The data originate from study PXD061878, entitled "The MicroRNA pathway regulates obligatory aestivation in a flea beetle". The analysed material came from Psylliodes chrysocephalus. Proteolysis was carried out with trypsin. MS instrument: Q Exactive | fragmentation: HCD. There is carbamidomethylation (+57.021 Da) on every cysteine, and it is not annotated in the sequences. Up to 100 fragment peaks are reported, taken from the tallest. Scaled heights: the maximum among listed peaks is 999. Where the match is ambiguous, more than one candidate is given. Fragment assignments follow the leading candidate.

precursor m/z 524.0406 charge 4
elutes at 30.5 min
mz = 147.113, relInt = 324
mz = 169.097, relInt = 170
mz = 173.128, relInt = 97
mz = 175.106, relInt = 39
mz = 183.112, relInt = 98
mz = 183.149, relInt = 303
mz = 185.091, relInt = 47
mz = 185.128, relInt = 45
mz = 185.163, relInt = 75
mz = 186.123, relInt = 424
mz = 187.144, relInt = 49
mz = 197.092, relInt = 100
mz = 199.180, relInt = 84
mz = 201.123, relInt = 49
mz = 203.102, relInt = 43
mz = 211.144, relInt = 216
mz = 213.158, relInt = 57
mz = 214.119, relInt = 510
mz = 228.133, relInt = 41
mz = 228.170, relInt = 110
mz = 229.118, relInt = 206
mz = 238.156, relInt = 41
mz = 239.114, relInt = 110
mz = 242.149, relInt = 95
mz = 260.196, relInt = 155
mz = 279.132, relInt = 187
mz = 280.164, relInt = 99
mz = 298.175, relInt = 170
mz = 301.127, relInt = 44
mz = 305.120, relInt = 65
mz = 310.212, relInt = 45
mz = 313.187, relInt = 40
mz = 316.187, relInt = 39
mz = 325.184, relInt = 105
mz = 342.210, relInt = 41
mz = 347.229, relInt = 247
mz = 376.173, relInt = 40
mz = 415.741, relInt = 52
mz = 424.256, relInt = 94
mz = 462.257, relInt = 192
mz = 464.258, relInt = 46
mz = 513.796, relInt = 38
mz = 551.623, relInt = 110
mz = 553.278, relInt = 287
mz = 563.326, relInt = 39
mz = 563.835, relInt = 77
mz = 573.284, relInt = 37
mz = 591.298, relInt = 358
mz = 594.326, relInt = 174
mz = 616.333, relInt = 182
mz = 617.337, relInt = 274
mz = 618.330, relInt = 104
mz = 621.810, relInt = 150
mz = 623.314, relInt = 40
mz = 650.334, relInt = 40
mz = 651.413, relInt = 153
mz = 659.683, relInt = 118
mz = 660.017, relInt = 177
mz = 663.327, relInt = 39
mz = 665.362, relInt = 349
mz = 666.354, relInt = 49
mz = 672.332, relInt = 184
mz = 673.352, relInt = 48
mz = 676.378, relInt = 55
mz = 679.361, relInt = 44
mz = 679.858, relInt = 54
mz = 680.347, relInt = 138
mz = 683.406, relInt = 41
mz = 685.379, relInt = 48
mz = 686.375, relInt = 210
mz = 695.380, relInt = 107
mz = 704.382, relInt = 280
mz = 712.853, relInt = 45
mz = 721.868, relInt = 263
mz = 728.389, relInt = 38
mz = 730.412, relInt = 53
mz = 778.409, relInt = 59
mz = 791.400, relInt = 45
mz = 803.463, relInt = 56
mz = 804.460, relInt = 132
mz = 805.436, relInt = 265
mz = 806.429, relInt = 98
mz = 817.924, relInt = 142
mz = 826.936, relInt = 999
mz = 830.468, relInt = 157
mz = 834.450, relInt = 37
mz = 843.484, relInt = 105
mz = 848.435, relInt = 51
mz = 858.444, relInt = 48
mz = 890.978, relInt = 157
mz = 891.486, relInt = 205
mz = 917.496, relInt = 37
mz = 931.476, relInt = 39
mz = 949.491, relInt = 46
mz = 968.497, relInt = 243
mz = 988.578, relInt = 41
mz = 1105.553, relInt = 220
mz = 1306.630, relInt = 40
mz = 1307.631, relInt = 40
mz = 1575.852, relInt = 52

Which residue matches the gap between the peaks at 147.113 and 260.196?
Gap of 113.083 observed, consistent with residue mass 113.084 for leucine or isoleucine (L/I).

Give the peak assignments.
147.113 y1 +K, 260.196 y2 +L, 347.229 y3 +S, 462.257 y4 +D, 591.298 y5 +E, 704.382 y6 +L, 805.436 y7 +T, 968.497 y8 +Y, 1105.553 y9 +H, 553.278 y9 2+, 621.810 y10 2+ +H, 672.332 y11 2+ +T, 721.868 y12 2+ +V, 778.409 y13 2+ +L, 826.936 y14 2+ +P, 551.623 y14 3+, 890.978 y15 2+ +K, 594.326 y15 3+, 665.362 y17 3+ +NV, 214.119 b2 +VN, 313.187 b3 +V, 651.413 b6 +KPL, 563.326 b10 2+, 695.380 b12 2+ +YT, 573.284 y5-H2O, 686.375 y6-H2O, 663.327 y11-H2O 2+, 712.853 y12-H2O 2+, 817.924 y14-H2O 2+, 197.092 b2-NH3, 424.256 b4-NH3, 186.123 a2, 173.128 internal-VT-CO, 183.112 internal-VT-H2O, 183.149 internal-PL-CO, 185.163 internal-LV-CO, 201.123 internal-VT, 211.144 internal-PL, 213.158 internal-LV, 228.170 internal-VK, 239.114 internal-TH, 310.212 internal-PLV, 376.173 internal-THH, 685.379 internal-PLVTHH, 891.486 y15 2+ M+1

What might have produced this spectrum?
1) VNVKPLVTHHYTLEDSLK - 99%

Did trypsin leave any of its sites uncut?
The peptide contains none.

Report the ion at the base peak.
You are looking at y14 2+ at m/z 826.936, which corresponds to the last 14 residues (PLVTHHYTLEDSLK), charge 2+.